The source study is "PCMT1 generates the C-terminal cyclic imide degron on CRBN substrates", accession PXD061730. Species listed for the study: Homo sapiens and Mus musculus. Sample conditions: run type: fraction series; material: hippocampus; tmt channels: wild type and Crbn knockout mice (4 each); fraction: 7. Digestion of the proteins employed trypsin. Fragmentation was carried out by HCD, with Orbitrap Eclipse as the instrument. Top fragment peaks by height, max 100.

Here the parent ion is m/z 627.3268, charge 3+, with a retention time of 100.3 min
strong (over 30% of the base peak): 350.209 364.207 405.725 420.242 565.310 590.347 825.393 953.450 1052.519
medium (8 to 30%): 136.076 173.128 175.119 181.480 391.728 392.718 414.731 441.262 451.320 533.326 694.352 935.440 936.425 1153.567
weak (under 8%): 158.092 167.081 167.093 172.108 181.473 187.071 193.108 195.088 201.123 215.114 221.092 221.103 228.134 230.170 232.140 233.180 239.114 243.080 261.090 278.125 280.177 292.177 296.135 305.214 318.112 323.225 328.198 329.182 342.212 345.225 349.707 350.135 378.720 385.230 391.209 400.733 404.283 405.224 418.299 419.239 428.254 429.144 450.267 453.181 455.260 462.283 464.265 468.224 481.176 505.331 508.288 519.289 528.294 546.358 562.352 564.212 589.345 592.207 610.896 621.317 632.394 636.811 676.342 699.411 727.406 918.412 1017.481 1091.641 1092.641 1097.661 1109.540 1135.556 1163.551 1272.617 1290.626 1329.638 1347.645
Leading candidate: (tmtpro)-DLGHTVQMEGYLGR, 99%
Modifications: a TMTpro tag on the N-terminus | Elemental formula: C75[13C]7H131N21[15N]2O25S | Share of listed intensity explained: 75% | Bond coverage: 13 of 13 | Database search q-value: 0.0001 | Source protein: Spectrin beta chain (Sptb, Q3UGX2) | Residues whose order the peaks leave open: none
Fragment matches: 136.076: immonium Y, 158.092: y_1-NH3, 167.093: int. GH-CO, 173.128: int. TV-CO, 175.119: y_1, 187.071: int. EG, 195.088: int. GH, 201.123: int. TV, 215.114: y_2-NH3, 221.092: int. GY, 221.103: int. HT-H2O, 228.134: int. VQ, 232.140: y_2, 239.114: int. HT, 243.080: int. ME-H2O, 261.090: int. ME, 278.125: int. GHT-H2O, 296.135: int. GHT, 305.214: tag ion, 318.112: int. MEG, 328.198: y_3-NH3, 329.182: int. TVQ, 345.225: y_3, 350.135: int. EGY, 364.207: b_4²⁺, 405.725: b_5-H2O²⁺, 414.731: b_5²⁺, 420.242: b_1, 455.260: b_6-H2O²⁺, 464.265: b_6²⁺, 468.224: y_8-H2O²⁺, 481.176: int. MEGY, 505.331: a_2, 508.288: y_4, 519.289: b_7-H2O²⁺, 528.294: b_7²⁺, 533.326: b_2, 562.352: a_3, 565.310: y_5, 590.347: b_3, 621.317: parent-H2O³⁺, 636.811: y_11-H2O²⁺, 676.342: y_6-H2O, 694.352: y_6, 699.411: a_4, 727.406: b_4, 825.393: y_7, 935.440: y_8-H2O, 936.425: y_8-NH3, 953.450: y_8, 1052.519: y_9, 1135.556: y_10-H2O, 1153.567: y_10, 1272.617: y_11-H2O, 1290.626: y_11, 1329.638: y_12-H2O, 1347.645: y_12